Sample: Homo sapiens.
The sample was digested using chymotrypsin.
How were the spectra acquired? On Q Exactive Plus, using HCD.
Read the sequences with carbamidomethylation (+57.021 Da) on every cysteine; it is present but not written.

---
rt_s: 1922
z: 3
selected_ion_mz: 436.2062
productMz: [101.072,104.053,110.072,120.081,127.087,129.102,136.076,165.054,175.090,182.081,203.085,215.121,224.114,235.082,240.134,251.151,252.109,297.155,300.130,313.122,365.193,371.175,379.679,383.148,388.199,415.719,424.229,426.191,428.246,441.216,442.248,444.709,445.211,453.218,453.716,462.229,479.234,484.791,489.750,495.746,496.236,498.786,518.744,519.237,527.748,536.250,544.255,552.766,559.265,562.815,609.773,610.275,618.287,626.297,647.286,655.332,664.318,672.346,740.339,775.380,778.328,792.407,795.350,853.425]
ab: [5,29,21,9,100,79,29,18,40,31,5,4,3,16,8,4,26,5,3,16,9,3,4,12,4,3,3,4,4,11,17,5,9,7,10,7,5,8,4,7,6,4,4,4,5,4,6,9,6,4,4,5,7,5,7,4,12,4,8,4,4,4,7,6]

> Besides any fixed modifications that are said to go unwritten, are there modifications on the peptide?
Modifications to report: none.

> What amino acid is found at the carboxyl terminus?
Y, that is, tyrosine.

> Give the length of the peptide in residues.
Peptide length = 11 residues.

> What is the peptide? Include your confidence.
* AMNHLNGQKMY - confident

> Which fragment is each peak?
| m/z | ion |
|---|---|
| 101.07 | imm. Q |
| 104.05 | imm. M |
| 110.07 | imm. H |
| 136.08 | imm. Y |
| 175.09 | a2 |
| 182.08 | y1 |
| 203.09 | b2 |
| 300.13 | int NGQ |
| 313.12 | y2 |
| 365.19 | int NHL |
| 383.15 | int MNH |
| 388.20 | int QKM |
| 441.22 | y3 |
| 479.23 | int NHLN |
| 495.75 | y8++ |
| 496.24 | int MNHL |
| 544.26 | y9-NH3++ |
| 552.77 | y9++ |
| 609.77 | y10-NH3++ |
| 610.28 | y10-NH3++ isotope |
| 618.29 | y10++ |
| 626.30 | y5 |
| 740.34 | y6 |
| 853.43 | y7 |